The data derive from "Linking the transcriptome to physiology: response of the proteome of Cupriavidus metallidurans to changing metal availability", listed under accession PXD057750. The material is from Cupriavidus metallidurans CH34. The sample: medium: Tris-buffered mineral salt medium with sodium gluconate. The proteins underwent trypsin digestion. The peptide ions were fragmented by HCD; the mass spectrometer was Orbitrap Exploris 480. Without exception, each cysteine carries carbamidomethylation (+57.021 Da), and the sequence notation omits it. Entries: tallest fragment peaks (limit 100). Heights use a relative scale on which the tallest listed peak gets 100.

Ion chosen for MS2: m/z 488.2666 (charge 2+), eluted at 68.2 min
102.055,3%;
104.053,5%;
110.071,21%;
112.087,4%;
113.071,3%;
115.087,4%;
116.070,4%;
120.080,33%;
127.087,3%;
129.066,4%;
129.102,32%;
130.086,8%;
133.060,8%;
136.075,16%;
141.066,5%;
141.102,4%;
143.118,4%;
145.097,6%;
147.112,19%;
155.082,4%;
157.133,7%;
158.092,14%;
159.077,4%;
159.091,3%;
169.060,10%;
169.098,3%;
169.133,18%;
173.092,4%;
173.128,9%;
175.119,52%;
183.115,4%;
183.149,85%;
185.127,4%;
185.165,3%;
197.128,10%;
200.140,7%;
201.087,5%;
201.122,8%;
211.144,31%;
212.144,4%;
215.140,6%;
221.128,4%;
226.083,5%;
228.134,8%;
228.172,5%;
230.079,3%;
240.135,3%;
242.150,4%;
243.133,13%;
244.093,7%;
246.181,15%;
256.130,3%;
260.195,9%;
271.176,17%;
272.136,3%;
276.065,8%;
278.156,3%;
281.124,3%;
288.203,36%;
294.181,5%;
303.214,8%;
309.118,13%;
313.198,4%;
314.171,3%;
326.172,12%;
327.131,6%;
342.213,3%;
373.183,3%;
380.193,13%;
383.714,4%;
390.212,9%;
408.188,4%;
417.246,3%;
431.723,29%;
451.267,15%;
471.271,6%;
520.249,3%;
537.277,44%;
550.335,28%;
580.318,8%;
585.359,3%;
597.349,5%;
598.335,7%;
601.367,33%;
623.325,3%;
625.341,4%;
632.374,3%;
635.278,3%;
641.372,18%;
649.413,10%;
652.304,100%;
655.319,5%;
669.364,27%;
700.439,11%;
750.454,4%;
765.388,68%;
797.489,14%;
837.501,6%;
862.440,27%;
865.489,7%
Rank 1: LPIDFTNR - 0.99
Molecular formula: C44H70N12O13; Mass error: +0.1 ppm; Matched intensity: 45%; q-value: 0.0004; Precursor neutral mass: 974.519 Da; Residues the ladder does not order: T6-N7
Matched peaks: {"y5+": 652.304, "a2+": 183.149, "y6+": 765.388, "y1+": 175.119, "y4+": 537.277, "imm. F": 120.080, "b2+": 211.144, "y7++": 431.723, "y7+": 862.440, "b6-H2O+": 669.364, "y1-NH3+": 158.092, "int. PID": 326.172, "y3+": 390.212, "imm. R-NH3": 112.087, "y3-NH3+": 373.183, "y5-NH3+": 635.278, "y2-NH3+": 272.136, "y4-NH3+": 520.249}